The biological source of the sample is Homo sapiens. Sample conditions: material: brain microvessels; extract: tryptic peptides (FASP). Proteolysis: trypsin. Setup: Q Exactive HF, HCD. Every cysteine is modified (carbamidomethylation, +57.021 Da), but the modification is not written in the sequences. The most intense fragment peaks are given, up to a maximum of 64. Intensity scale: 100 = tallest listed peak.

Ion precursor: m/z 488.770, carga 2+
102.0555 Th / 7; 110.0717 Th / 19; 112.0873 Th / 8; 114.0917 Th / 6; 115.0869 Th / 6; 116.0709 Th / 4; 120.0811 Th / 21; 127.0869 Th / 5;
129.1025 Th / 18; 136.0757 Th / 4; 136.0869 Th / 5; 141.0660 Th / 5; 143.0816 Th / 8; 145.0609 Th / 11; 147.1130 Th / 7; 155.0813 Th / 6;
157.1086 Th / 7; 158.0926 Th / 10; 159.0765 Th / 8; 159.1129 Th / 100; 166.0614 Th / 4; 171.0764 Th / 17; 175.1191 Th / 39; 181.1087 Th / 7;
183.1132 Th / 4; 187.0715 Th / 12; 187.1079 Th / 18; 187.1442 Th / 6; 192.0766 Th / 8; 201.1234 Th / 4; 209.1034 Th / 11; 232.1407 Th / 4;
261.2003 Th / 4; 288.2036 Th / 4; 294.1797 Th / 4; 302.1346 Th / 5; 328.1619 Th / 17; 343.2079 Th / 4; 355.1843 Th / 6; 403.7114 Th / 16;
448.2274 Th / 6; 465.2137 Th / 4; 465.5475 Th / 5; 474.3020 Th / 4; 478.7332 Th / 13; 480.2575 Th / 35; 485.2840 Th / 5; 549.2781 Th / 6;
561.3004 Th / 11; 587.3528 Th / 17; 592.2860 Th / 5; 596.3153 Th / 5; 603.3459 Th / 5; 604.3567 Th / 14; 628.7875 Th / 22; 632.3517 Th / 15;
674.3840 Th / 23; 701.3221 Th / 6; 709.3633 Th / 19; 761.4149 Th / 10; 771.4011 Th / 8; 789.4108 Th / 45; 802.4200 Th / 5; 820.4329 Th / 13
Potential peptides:
#1 RGTLGFP(ox)GR | highly likely
Mods: oxidation on P7; Elemental formula: C42H69N15O12; Monoisotopic mass: 975.5250 Da; Explained intensity: 26%; Bonds covered: 6 of 8; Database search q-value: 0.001; Protein: Collagen alpha-3(IV) chain (COL4A3, Q01955); Measured neutral mass: 975.525 Da; Order taken from the database: G2-L4
Peak assignments: {"imm R-NH3": 112.0873, "imm F": 120.0811, "y1-H2O": 157.1086, "y1-NH3": 158.0926, "y1": 175.1191, "y2": 232.1407, "y3-NH3": 328.1619, "prec-NH3 2+": 480.2575, "b5": 485.2840, "y5": 549.2781, "a6": 604.3567, "b6": 632.3517, "b8": 802.4200, "y8": 820.4329}